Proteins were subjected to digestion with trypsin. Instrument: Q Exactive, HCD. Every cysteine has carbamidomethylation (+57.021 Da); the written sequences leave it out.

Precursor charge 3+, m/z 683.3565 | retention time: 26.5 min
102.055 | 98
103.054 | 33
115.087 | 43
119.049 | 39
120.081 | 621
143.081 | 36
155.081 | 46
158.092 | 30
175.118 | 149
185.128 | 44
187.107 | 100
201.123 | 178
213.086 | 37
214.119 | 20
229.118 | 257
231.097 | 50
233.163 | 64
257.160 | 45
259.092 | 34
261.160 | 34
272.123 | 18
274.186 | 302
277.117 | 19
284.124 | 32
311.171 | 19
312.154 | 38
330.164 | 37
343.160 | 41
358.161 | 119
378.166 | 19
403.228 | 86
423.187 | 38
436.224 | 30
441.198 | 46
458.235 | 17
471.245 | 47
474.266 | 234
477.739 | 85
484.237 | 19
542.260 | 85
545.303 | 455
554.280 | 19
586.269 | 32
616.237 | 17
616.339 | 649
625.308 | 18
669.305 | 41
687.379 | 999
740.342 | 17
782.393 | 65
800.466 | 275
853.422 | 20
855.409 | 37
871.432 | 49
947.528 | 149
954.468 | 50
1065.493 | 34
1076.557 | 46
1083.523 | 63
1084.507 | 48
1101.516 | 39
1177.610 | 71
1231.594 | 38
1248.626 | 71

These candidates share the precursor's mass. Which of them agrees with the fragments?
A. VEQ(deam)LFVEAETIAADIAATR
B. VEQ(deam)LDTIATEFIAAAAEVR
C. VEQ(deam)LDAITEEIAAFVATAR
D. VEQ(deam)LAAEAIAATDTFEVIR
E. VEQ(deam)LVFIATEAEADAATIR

B fits best. Counting the matched b and y ions gives 4 for A, 15 for B, 7 for C, 4 for D and 4 for E.

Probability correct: 0.99
Peak identities:
- 102.06: immonium E
- 115.09: internal-AA-CO
- 120.08: immonium F
- 143.08: internal-AA
- 158.09: y1-NH3
- 175.12: y1
- 185.13: internal-IA
- 201.12: a2
- 213.09: internal-TE-H2O
- 214.12: internal-AAA
- 229.12: b2
- 231.10: internal-TE
- 233.16: internal-FI-CO
- 257.16: y2-NH3
- 259.09: internal-EQ(deam)
- 261.16: internal-FI
- 272.12: internal-AAE
- 274.19: y2
- 277.12: internal-EF
- 330.16: a3
- 343.16: internal-AAAE
- 358.16: b3
- 378.17: internal-TEF
- 403.23: y3
- 471.25: b4
- 474.27: y4
- 545.30: y5
- 586.27: b5
- 616.34: y6
- 669.31: b6-H2O
- 687.38: y7
- 782.39: b7-H2O
- 800.47: y8
- 853.42: b8-H2O
- 871.43: b8
- 947.53: y9
- 954.47: b9-H2O
- 1083.52: b10-H2O
- 1084.51: b10-NH3
- 1177.61: y11